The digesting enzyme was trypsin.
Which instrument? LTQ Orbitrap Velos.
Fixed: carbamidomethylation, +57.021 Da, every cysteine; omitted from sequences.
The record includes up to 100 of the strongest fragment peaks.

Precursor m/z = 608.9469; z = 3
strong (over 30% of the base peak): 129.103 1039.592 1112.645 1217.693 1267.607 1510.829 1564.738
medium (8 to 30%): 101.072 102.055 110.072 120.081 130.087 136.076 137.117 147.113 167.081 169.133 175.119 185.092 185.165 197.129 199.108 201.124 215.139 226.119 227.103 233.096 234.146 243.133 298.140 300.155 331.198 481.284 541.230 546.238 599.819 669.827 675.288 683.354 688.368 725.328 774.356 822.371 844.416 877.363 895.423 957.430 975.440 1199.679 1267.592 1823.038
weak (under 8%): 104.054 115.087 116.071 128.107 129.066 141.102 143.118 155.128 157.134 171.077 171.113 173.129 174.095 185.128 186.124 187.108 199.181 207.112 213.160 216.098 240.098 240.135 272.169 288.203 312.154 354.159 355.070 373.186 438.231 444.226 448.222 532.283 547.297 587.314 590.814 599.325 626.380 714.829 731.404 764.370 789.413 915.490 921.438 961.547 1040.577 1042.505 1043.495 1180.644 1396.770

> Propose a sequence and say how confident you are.
EMPEAPQFPDHPSQSK, confident, 99%

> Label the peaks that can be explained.
147.113 is y1, 234.146 is y2, 683.354 is y6, 895.423 is y8, 448.222 is y8^2, 1042.505 is y9, 1267.607 is y11, 669.827 is y12^2, 1564.738 is y14, 129.103 is y1-H2O, 130.087 is y1-NH3, 725.328 is y13-H2O^2, 774.356 is y14-NH3^2, 102.055 is a1, 233.096 is a2, 298.140 is internal PEA, 373.186 is internal PQF, 444.226 is internal APQF, 101.072 is Q immonium, 104.054 is M immonium, 110.072 is H immonium, 120.081 is F immonium